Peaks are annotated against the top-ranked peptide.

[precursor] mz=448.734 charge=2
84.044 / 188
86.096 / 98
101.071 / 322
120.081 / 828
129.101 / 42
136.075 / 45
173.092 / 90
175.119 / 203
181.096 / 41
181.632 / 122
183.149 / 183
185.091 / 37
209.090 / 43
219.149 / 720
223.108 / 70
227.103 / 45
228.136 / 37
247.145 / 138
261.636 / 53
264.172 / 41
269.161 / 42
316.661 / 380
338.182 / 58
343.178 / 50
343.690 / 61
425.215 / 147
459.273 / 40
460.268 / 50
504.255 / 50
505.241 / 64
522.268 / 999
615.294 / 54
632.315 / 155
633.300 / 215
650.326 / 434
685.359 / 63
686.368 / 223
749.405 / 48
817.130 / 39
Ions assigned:
84.04,immonium Q-NH3
101.07,immonium Q
120.08,immonium F
136.08,immonium Y
175.12,y1
185.09,internal-PS
219.15,a2
228.14,internal-VQ
247.15,b2
261.64,y4^2+
316.66,y5-H2O^2+
338.18,y2
425.22,y3
504.26,y4-H2O
505.24,y4-NH3
522.27,y4
632.32,y5-H2O
633.30,y5-NH3
650.33,y5
Best hit: FVQPSYR
Confidence in the match: 99%
Modifications: none | Calculated mass: 895.4552 Da | Share of listed intensity explained: 78% | Observed mass: 895.453 Da

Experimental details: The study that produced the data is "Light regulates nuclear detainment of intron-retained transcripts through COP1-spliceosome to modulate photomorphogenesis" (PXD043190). The sample was prepared from Arabidopsis thaliana. Enzyme: trypsin. The instrument was Orbitrap Fusion, and the fragmentation method was HCD.